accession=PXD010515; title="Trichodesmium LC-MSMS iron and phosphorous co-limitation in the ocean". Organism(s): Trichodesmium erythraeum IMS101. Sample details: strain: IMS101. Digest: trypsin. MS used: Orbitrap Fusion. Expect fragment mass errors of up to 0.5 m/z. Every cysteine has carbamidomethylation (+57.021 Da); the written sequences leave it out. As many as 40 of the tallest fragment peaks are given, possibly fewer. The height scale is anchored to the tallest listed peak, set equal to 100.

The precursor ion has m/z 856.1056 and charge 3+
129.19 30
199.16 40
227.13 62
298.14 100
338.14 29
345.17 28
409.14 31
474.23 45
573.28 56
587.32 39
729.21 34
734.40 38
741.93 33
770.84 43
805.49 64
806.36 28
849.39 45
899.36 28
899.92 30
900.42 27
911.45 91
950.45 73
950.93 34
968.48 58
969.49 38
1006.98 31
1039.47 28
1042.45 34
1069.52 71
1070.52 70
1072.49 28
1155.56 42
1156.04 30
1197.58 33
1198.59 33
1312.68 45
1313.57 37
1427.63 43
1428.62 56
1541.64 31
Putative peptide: GAEPEAITTGVLDDKTYAFIGLER
Estimated confidence: 99%
Close rivals: nothing close
Modified residues: none
Theoretical neutral mass: 2565.2962 Da
Error: -0.5 ppm
Taxon: Trichodesmium erythraeum
Neutral mass: 2565.295 Da
Interpreted peaks: [(474.23, "y4"), (587.32, "y5"), (734.40, "y6"), (805.49, "y7"), (968.48, "y8"), (1069.52, "y9"), (1197.58, "y10"), (1312.68, "y11"), (1427.63, "y12"), (770.84, "y13++"), (849.39, "y15++"), (899.92, "y16++"), (950.45, "y17++"), (1006.98, "y18++"), (1042.45, "y19++"), (1155.56, "y21++"), (129.19, "b2"), (338.14, "b4-NH3"), (806.36, "y7 isotope"), (969.49, "y8 isotope"), (1313.57, "y11 isotope")]